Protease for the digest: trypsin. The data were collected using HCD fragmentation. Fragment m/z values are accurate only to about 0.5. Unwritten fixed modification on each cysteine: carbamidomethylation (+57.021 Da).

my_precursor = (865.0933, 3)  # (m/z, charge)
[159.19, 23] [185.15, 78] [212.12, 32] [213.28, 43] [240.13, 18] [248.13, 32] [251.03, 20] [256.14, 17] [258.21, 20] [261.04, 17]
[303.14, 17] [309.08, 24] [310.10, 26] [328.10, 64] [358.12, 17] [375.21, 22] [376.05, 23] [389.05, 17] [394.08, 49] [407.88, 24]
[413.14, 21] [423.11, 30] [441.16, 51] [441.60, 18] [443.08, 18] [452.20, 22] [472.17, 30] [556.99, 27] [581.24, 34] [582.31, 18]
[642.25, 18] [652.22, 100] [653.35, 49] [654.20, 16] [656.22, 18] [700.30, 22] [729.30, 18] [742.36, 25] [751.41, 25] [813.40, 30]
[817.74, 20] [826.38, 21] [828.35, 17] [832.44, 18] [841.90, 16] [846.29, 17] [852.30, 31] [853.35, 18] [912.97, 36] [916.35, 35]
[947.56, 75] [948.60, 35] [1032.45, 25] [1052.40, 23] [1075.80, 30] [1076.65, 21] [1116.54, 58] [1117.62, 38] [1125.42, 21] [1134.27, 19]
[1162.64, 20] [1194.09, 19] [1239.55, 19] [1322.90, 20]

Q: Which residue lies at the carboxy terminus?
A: Residue: lysine (K).

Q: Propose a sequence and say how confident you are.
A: LVDDYYVTSSQCSKPGVIFWTK
Match confidence: secure, 99%

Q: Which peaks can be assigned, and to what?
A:
m/z 159.19: immonium W
m/z 185.15: a2
m/z 213.28: b2
m/z 248.13: y2
m/z 310.10: b3-H2O
m/z 328.10: b3
m/z 443.08: b4
m/z 581.24: y4
m/z 813.40: y14++
m/z 832.44: y7-H2O
m/z 912.97: y16++
m/z 947.56: y8
m/z 948.60: y8 M+1
m/z 1075.80: y9
m/z 1076.65: y9 M+1
m/z 1162.64: y10

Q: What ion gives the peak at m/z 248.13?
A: m/z 248.13, ion y2, the last 2 residues (TK), charge 1+.

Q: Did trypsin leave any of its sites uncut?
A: No missed cleavages.